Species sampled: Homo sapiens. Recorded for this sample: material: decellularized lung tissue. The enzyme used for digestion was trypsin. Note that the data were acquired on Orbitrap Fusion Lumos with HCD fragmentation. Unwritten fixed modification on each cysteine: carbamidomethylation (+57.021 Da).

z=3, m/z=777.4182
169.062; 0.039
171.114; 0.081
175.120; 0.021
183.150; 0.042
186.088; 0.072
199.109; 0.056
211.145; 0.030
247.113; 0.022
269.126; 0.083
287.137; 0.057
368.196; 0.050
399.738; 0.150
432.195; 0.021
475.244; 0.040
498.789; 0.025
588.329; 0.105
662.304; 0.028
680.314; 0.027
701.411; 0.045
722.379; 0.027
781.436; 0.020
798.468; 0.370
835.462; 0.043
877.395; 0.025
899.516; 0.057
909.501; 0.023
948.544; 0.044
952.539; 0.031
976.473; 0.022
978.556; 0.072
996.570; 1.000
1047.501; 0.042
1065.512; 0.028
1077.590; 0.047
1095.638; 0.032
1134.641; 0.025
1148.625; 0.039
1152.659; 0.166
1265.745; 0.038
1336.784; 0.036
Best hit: GQTVTFTCVAIGVPTPIINWR
P(correct): 0.98
Formula: C106H168N28O29S; Error: +3.2 ppm; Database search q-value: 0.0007; Organism: Homo sapiens
Identified fragments: y8 996.570, y6 798.468, y10 1152.659, y6(2+) 399.738, y4 588.329, b3-H2O 269.126, int(VA) 171.114, b2 186.088, y8-H2O 978.556, b3 287.137, y7 899.516, int(PT) 199.109, b4-H2O 368.196, y5 701.411, b10-H2O 1047.501, int(PI-CO) 183.150, y3 475.244, b2-NH3 169.062, y11 1265.745, y12 1336.784, y9 1095.638, int(PI) 211.145, b10 1065.512, b8-H2O 877.395, y10-H2O 1134.641, y8(2+) 498.789, y1 175.120, int(TCVA) 432.195, y6-NH3 781.436
Another precursor seems to contribute: ENYAELLEDAFLK (2+, m/z 777.89): y6 722.379, y7 835.462, y8 948.544, y9 1077.590, y10 1148.625